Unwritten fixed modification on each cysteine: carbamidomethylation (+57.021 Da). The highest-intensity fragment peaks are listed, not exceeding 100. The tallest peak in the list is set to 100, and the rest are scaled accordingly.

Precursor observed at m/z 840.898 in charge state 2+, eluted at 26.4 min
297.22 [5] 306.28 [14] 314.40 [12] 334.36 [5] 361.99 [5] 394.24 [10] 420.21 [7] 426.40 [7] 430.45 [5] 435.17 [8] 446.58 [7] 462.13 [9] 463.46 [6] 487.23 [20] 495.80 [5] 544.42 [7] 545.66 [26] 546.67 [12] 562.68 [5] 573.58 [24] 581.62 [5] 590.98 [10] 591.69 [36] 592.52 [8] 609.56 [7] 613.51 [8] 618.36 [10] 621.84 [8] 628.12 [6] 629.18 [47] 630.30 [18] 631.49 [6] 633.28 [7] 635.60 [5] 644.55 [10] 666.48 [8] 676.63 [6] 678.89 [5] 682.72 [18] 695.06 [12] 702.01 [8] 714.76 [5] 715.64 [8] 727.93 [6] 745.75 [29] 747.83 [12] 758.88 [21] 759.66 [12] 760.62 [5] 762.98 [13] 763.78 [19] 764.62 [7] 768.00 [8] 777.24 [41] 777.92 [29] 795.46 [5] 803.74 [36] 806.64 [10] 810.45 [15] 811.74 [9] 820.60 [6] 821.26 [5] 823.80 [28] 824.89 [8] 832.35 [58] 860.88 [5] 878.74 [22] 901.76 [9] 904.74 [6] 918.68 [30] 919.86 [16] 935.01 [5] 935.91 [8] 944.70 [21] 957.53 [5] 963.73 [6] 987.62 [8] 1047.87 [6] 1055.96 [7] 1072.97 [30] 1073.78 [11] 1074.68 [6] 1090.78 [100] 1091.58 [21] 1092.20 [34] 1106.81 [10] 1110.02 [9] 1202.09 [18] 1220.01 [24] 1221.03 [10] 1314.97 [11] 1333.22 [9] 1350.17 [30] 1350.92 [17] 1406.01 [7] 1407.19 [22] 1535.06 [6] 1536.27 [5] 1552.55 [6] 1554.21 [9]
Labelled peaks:
| m/z | ion |
|---|---|
| 1090.78 | y10 |
| 832.35 | precursor-H2O++ |
| 777.24 | y13++ |
| 803.74 | b6 |
| 591.69 | b4 |
| 918.68 | b7 |
| 745.75 | y7-H2O |
| 1220.01 | y11 |
| 573.58 | b4-H2O |
| 878.74 | y8 |
| 1091.58 | y10 isotope |
| 763.78 | y7 |
| 919.86 | b7 isotope |
| 1221.03 | y11 isotope |
| 1106.81 | b9 |
| 901.76 | b7-NH3 |
| 592.52 | b4 isotope |
| 1406.01 | y12 |
| 764.62 | y7 isotope |
| 676.63 | y6 |
| 860.88 | y8-H2O |
| 430.45 | y4-NH3 |
Sequences that fit:
1. KFWEPDDSTKDGQK (confidence 0.99)
Modifications: none; Formula: C74H109N19O26; Bond coverage: 8 of 13; Source protein: Pumilio homolog 2 (PUM2, Q8TB72); Position in protein: 23-36; Protein's organism: Homo sapiens

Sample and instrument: Biological source: Homo sapiens. Conditions of this sample: extract: FLAG immunoprecipitate. The proteins were cleaved with trypsin. MS used: LTQ Orbitrap XL. Fragments were measured at unit resolution, so match them within 0.5 m/z.